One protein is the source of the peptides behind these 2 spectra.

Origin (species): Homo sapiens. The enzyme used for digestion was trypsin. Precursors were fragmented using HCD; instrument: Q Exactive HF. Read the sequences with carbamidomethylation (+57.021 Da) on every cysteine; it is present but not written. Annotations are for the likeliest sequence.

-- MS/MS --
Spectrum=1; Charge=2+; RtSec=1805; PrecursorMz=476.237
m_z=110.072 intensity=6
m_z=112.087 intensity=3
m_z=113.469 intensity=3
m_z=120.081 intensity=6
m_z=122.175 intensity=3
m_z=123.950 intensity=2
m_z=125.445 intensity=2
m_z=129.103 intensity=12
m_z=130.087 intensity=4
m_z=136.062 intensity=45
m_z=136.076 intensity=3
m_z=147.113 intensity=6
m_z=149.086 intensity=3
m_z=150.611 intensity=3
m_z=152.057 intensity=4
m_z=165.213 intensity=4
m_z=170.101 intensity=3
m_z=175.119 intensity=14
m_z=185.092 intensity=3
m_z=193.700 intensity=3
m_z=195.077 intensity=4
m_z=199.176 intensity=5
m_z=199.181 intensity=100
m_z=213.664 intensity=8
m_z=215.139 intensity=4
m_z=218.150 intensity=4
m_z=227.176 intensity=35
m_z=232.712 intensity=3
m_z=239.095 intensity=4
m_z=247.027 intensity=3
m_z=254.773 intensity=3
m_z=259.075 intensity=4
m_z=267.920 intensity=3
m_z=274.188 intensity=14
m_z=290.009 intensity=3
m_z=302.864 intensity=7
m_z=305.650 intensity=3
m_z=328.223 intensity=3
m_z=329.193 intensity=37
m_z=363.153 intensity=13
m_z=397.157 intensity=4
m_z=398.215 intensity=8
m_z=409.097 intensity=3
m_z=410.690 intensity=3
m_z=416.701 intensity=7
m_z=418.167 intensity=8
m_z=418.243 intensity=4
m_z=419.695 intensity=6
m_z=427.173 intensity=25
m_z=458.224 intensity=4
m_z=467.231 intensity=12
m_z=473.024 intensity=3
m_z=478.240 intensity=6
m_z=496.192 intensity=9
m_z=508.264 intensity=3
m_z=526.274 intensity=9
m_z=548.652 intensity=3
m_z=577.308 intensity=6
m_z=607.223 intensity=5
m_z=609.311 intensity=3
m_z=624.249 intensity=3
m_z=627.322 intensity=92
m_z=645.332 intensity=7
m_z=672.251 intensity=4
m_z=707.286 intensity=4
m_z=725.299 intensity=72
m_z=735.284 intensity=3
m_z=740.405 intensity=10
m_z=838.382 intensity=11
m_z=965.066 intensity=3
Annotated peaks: 175.12 -> y_1 +R, 329.19 -> y_3 +PG, 496.19 -> y_4 +S[Phospho], 624.25 -> y_5 +Q, 725.30 -> y_6 +T, 363.15 -> y_6(2+), 838.38 -> y_7 +I, 419.70 -> y_7(2+), 227.18 -> b_2 +II, 328.22 -> b_3 +T, 398.22 -> y_4-H3PO4, 526.27 -> y_5-H3PO4, 607.22 -> y_5-NH3, 627.32 -> y_6-H3PO4, 707.29 -> y_6-H2O, 740.41 -> y_7-H3PO4, 410.69 -> y_7-H2O(2+), 199.18 -> a_2, 467.23 -> p-H2O(2+), 215.14 -> IT internal, 112.09 -> imm(R-NH3)
Peptide: IITQS[Phospho]PGR (almost certain)

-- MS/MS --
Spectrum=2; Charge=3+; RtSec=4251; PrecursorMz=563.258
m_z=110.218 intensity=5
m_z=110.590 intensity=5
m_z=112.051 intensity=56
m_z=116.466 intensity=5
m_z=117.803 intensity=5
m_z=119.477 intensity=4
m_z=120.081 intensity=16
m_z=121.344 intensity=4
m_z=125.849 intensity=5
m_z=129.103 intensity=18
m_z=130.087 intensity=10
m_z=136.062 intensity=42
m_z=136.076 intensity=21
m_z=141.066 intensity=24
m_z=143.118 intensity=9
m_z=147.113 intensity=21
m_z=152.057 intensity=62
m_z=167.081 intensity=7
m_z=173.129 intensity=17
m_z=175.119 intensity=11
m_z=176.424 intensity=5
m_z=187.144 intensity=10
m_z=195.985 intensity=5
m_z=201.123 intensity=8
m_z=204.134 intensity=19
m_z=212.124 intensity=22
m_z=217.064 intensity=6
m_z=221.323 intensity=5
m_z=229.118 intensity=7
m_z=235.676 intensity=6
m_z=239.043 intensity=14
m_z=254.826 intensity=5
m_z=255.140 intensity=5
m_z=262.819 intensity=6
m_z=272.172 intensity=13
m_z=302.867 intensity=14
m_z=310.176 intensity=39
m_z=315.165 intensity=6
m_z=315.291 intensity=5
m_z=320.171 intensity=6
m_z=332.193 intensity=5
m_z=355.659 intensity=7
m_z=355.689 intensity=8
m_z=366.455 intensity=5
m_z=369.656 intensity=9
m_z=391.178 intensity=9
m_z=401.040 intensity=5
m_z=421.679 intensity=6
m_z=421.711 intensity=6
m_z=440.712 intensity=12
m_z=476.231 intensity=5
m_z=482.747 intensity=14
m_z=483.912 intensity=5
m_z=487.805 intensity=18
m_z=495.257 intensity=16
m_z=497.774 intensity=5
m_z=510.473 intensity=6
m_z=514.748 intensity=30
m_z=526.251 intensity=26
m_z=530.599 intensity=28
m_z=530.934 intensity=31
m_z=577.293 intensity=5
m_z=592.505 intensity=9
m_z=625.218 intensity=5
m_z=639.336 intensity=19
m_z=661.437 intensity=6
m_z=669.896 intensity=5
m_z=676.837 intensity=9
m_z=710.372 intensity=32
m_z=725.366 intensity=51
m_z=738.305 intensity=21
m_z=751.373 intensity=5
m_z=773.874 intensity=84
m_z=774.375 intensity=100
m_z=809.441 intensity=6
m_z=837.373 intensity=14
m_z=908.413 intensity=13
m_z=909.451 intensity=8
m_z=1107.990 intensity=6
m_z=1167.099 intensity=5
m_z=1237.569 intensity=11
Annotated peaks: 147.11 -> y_1 +K, 310.18 -> y_2 +Y, 526.25 -> y_4 +SE, 639.34 -> y_5 +L, 320.17 -> y_5(2+), 710.37 -> y_6 +A, 355.69 -> y_6(2+), 809.44 -> y_7 +V, 676.84 -> y_11(2+), 725.37 -> y_12(2+) +P, 483.91 -> y_12(3+), 239.04 -> b_2 +AS[Phospho], 129.10 -> y_1-H2O, 130.09 -> y_1-NH3, 141.07 -> b_2-H3PO4, 391.18 -> b_7-H3PO4(2+), 440.71 -> b_8-H3PO4(2+), 476.23 -> b_9-H3PO4(2+), 530.60 -> p-H3PO4(3+), 136.08 -> imm(Y), 530.93 -> p-H3PO4(3+) iso1
Peptide: AS[Phospho]PEREEVALSEYK (almost certain)

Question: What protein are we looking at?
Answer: Microtubule-associated protein 2 (MAP2, P11137).